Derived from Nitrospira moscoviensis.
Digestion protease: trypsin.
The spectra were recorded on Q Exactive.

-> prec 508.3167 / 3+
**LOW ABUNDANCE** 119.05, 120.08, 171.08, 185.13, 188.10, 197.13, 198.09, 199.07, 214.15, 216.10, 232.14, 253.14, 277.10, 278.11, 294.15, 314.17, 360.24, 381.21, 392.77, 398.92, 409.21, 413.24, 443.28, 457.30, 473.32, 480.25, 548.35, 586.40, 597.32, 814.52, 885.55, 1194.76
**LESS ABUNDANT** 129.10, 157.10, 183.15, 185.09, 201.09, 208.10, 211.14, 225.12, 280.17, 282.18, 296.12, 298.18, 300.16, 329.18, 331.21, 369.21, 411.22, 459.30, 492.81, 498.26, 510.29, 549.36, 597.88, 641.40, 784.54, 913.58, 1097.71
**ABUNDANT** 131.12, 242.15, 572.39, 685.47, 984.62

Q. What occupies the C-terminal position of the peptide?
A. Valine (V)

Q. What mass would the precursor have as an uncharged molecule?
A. 1521.928 Da, the result of (m/z minus 1.00728) times 3.

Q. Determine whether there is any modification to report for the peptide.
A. No reportable modification.

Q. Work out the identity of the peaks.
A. y3 at 331.21 | y4 at 459.30 | y5 at 572.39 | y6 at 685.47 | y7 at 784.54 | y7²⁺ at 392.77 | y8 at 913.58 | y8²⁺ at 457.30 | y9 at 984.62 | y9²⁺ at 492.81 | y10 at 1097.71 | y10²⁺ at 549.36 | y11 at 1194.76 | y11²⁺ at 597.88 | y11³⁺ at 398.92 | y12²⁺ at 641.40 | b2 at 242.15 | b3 at 329.18 | b2-NH3 at 225.12 | b4-NH3 at 409.21 | a2 at 214.15 | int. SP-CO at 157.10 | int. PL-CO at 183.15 | int. SP at 185.09 | int. LA at 185.13 | int. QS-CO at 188.10 | int. QS-H2O at 198.09 | int. AE at 201.09 | int. PL at 211.14 | int. QS at 216.10 | int. SPL-H2O at 280.17 | int. PLA at 282.18 | int. SPL at 298.18 | int. AEV at 300.16 | int. LAE at 314.17 | int. SPLA at 369.21 | int. PLAE at 411.22 | int. LAEV at 413.24 | int. PLAEV at 510.29

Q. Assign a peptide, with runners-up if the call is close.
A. {"LQSPLAEVILKGRV": "confident, 99%"}